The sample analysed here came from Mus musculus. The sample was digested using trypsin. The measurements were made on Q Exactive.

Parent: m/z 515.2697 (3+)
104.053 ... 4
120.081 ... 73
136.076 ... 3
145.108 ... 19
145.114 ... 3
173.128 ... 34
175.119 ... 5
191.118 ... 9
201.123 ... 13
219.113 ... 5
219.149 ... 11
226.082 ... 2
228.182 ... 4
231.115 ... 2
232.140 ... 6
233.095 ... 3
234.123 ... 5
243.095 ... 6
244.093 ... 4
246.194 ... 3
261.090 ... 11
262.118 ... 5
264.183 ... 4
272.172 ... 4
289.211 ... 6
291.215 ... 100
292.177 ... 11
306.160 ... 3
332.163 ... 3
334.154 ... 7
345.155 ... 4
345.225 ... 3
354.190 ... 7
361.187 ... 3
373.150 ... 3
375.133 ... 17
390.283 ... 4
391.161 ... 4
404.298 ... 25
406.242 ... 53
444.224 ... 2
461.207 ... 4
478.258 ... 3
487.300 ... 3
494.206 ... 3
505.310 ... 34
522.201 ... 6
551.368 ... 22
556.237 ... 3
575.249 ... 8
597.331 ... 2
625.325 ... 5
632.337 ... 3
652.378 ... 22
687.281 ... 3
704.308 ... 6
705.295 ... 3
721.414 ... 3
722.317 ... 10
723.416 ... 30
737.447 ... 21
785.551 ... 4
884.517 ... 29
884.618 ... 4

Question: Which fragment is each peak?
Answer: 104.053 M immonium, 120.081 F immonium, 145.108 intact tag, 173.128 a_2, 191.118 int. AF-CO, 201.123 b_2, 219.113 int. AF, 226.082 int. EN-H2O, 231.115 int. VM, 233.095 int. ME-CO, 234.123 int. NF-CO, 244.093 int. EN, 261.090 int. ME, 262.118 int. NF, 291.215 y_1, 332.163 b_3, 361.187 int. NFV, 373.150 int. ENF-H2O, 375.133 int. MEN, 391.161 int. ENF, 406.242 y_2, 461.207 b_4, 487.300 y_3-H2O, 505.310 y_3, 522.201 int. MENF, 575.249 b_5, 652.378 y_4, 704.308 b_6-H2O, 705.295 b_6-NH3, 722.317 b_6, 723.416 y_5

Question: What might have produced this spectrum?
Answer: TVMENFVAFVDK(itraq4), 0.99

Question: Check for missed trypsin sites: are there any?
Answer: None.

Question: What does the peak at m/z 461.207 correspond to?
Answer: The peak at m/z 461.207 is b_4: the first 4 residues (TVME), charge 1+.